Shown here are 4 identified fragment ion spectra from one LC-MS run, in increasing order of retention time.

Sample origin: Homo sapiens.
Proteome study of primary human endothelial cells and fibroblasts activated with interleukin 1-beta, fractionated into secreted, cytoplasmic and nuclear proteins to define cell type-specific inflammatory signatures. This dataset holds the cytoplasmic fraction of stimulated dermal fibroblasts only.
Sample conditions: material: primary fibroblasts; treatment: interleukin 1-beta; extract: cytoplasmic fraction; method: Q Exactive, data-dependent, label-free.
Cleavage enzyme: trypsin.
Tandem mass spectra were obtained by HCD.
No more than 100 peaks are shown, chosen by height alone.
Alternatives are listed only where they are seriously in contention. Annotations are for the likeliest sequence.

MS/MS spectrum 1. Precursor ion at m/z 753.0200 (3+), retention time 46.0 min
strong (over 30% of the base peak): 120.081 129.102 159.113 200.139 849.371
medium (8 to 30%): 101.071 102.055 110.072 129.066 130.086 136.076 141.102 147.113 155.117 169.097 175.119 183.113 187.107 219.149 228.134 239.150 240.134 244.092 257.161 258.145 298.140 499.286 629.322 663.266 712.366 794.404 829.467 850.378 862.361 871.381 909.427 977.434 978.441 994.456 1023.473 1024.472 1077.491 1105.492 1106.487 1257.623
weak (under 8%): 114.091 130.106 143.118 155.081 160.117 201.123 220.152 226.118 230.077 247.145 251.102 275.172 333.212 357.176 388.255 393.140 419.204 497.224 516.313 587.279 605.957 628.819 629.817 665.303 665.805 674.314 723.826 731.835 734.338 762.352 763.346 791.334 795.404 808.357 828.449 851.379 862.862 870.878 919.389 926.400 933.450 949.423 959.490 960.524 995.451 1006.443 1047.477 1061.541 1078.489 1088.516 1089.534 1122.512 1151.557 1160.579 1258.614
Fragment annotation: 147.113 (y1 +K) | 275.172 (y2 +Q) | 388.255 (y3 +L) | 516.313 (y4 +Q) | 794.404 (y6 +YD) | 909.427 (y7 +D) | 1023.473 (y8 +N) | 1151.557 (y9 +K) | 187.107 (b2 +SV) | 587.279 (b5 +EDR) | 734.338 (b6 +F) | 849.371 (b7 +D) | 977.434 (b8 +Q) | 1105.492 (b9 +Q) | 674.314 (b11 2+ +KN) | 731.835 (b12 2+ +D) | 870.878 (b14 2+ +YD) | 129.102 (y1-H2O) | 130.086 (y1-NH3) | 257.161 (y2-H2O) | 258.145 (y2-NH3) | 499.286 (y4-NH3) | 1006.443 (y8-NH3) | 169.097 (b2-H2O) | 298.140 (b3-H2O) | 665.805 (b11-NH3 2+) | 862.361 (b14-NH3 2+) | 926.400 (b15-NH3 2+) | 159.113 (a2) | 1077.491 (a9) | 230.077 (int(ND)) | 244.092 (int(DQ)) | 357.176 (int(DQL)) | 393.140 (int(NDY)) | 419.204 (int(DRF)) | 101.071 (Q immonium) | 102.055 (E immonium) | 120.081 (F immonium) | 136.076 (Y immonium) | 130.106 (y1-H2O M+1) | 160.117 (a2 M+1) | 795.404 (y6 M+1) | 850.378 (b7 M+1) | 851.379 (b7 M+2) | 862.862 (b14-NH3 2+ M+1) | 871.381 (b14 2+ M+1) | 978.441 (b8 M+1) | 1024.472 (y8 M+1) | 1078.489 (a9 M+1) | 1106.487 (b9 M+1)
Call: SVEDRFDQQKNDYDQLQK via the M+1 peak (confidence 0.90)
Molecular formula: C95H146N28O36; Protein: Desmoplakin (DSP, P15924); Location: 1127-1144

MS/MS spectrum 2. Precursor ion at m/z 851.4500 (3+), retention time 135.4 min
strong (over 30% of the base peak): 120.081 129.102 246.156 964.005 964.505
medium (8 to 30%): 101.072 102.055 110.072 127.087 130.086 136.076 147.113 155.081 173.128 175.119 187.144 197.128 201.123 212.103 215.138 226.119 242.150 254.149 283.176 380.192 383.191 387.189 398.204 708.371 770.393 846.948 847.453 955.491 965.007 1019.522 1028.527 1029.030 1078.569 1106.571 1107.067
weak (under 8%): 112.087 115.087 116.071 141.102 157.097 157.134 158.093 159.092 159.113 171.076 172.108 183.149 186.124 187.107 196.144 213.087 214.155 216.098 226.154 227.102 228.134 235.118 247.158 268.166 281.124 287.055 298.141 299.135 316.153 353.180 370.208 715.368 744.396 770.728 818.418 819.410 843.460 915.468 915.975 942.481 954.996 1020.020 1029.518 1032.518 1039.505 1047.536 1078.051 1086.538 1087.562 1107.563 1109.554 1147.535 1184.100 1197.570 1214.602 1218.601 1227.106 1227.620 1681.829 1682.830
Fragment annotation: 175.119 (y1 +R) | 246.156 (y2 +A) | 708.371 (y6) | 1039.505 (y9 +TTE) | 846.948 (y15 2+) | 964.005 (y17 2+ +PH) | 1028.527 (y18 2+ +E) | 1078.051 (y19 2+ +V) | 1106.571 (y20 2+ +G) | 818.418 (y23 3+ +SGP) | 187.107 (b2 +VS) | 398.204 (b5 +GPG) | 158.093 (y1-NH3) | 954.996 (y17-H2O 2+) | 955.491 (y17-NH3 2+) | 1019.522 (y18-H2O 2+) | 1218.601 (y23-NH3 2+) | 226.119 (b3-H2O) | 380.192 (b5-H2O) | 1087.562 (b21-H2O 2+) | 159.113 (a2) | 370.208 (a5) | 127.087 (int(GP-CO)) | 129.102 (int(GV-CO)) | 155.081 (int(GP)) | 157.097 (int(GV)) | 173.128 (int(VT-CO)) | 201.123 (int(VT)) | 212.103 (int(GPG)) | 227.102 (int(EP)) | 235.118 (int(PH)) | 254.149 (int(PGV)) | 298.141 (int(TVD-H2O)) | 299.135 (int(SGPG)) | 316.153 (int(TVD)) | 383.191 (int(PGVE)) | 387.189 (int(TVDA)) | 102.055 (E immonium) | 110.072 (H immonium) | 112.087 (R-NH3 immonium) | 120.081 (F immonium) | 247.158 (y2 M+1) | 847.453 (y15 2+ M+1) | 964.505 (y17 2+ M+1) | 965.007 (y17 2+ M+2) | 1020.020 (y18-H2O 2+ M+1) | 1029.030 (y18 2+ M+1) | 1107.067 (y20 2+ M+1) | 1107.563 (y20 2+ M+2)
Call: VSGPGVEPHGVLREVTTEFTVDAR (confidence 0.90)
Molecular formula: C111H178N32O37; Protein: Filamin-C (FLNC, Q14315); Location: 1255-1278

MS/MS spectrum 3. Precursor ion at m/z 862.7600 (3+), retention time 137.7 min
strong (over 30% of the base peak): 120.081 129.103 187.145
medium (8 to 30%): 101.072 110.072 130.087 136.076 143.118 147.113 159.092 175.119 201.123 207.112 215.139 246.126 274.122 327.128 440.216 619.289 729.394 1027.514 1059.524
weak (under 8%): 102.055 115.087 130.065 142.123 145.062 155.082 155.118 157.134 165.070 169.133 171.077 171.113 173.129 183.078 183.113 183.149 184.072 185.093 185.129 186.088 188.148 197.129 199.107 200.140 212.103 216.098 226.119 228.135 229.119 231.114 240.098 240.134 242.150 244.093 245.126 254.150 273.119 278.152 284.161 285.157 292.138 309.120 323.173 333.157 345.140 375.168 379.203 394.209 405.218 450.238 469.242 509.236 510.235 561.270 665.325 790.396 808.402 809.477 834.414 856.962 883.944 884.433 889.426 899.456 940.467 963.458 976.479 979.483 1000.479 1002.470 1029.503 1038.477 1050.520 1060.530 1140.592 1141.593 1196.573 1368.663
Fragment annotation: 147.113 (y1 +K) | 278.152 (y2 +M) | 379.203 (y3 +T) | 450.238 (y4 +A) | 665.325 (y6 +SQ) | 889.426 (y8 +SH) | 1059.524 (y10 +GL) | 1196.573 (y11 +H) | 1368.663 (y13 +TA) | 834.414 (y16 2+ +VEA) | 883.944 (y17 2+ +V) | 1050.520 (y20 2+ +FGQ[Deamidated]) | 215.139 (b2 +TL) | 129.103 (y1-H2O) | 130.087 (y1-NH3) | 561.270 (y5-NH3) | 197.129 (b2-H2O) | 254.150 (b3-H2O) | 469.242 (b6-H2O) | 884.433 (b19-NH3 2+) | 187.145 (a2) | 216.098 (int(SGA)) | 273.119 (int(GSGA)) | 333.157 (int(GAFG)) | 101.072 (Q immonium) | 102.055 (E immonium) | 110.072 (H immonium) | 120.081 (F immonium) | 188.148 (a2 M+1) | 1060.530 (y10 M+1)
Call: TLGSGAFGQ[Deamidated]VVEATAHGLSHSQATMK (confidence 0.90) or TLGSGAFGQVVEATAHGLSHSQATMK via the M+1 peak (confidence 0.10)
The 1 Da shift has two readings: isotope or deamidation.
Molecular formula: C110H176N32O38S; Protein: Platelet-derived growth factor receptor beta (PDGFRB, P09619); Location: 605-630

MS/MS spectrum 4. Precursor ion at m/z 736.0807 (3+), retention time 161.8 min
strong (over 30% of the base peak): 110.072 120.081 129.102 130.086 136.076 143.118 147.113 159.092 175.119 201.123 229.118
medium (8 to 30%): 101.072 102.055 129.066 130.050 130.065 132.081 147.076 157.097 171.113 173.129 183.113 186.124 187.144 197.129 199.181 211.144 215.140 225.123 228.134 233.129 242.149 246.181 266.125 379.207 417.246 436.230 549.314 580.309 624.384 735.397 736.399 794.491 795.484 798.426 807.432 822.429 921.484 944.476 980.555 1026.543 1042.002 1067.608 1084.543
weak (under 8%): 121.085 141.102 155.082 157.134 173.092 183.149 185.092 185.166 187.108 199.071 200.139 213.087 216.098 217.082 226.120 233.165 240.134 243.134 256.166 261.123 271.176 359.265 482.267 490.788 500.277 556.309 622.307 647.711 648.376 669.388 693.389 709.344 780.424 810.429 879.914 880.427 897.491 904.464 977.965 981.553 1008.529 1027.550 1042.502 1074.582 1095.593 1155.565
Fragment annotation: 147.113 (y1 +K) | 246.181 (y2 +V) | 359.265 (y3 +I) | 624.384 (y5 +HQ) | 794.491 (y7 +GL) | 980.555 (y8 +W) | 490.788 (y8 2+) | 1067.608 (y9 +S) | 229.118 (b2 +VE) | 1026.543 (b10) | 129.102 (y1-H2O) | 130.086 (y1-NH3) | 482.267 (y8-NH3 2+) | 1008.529 (b10-H2O) | 201.123 (a2) | 228.134 (int(GGL)) | 379.207 (int(LHQ)) | 436.230 (int(GLHQ)) | 101.072 (Q immonium) | 102.055 (E immonium) | 110.072 (H immonium) | 159.092 (W immonium) | 981.553 (y8 M+1) | 1027.550 (b10 M+1)
Call: VEAGGLKELEISWGLHQIVK (confidence 0.99)
Molecular formula: C101H164N26O29; Protein: N-terminal kinase-like protein (SCYL1, Q96KG9); Location: 107-126